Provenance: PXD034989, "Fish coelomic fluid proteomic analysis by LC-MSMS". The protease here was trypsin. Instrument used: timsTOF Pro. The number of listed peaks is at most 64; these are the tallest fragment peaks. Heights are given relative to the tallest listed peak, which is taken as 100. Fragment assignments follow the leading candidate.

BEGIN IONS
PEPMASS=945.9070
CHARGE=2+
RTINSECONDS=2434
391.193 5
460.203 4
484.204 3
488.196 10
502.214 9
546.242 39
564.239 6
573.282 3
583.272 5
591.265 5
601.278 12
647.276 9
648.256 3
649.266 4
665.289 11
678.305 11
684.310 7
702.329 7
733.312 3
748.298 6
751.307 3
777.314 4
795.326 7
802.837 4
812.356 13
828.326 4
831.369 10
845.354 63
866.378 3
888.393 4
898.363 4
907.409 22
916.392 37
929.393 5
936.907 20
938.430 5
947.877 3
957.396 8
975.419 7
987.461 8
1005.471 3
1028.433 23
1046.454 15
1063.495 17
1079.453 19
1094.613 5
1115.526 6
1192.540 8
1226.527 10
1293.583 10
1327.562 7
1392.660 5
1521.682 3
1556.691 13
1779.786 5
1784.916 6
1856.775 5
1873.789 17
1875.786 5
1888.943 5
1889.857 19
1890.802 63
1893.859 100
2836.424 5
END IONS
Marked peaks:
y4	546.24
y6	748.30
y7	845.35
y8	916.39
y9	1079.45
y10	1226.53
y11	1327.56
b5	564.24
b6	665.29
b7	812.36
b8	975.42
b9	1046.45
y7-NH3	828.33
b6-H2O	647.28
b6-NH3	648.26
b7-NH3	795.33
b9-H2O	1028.43
parent-H2O 2+	936.91
parent	1890.80
Sequences that fit: {"YGNTQTFYAPSDPC[Carbamidomethyl]NR": 0.99}
Chemical formula: C81H115N23O28S
Monoisotopic mass: 1889.8003 Da
Precursor mass error: -0.4 ppm
Intensity explained: 47%
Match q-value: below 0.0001
Neutral mass: 1889.799 Da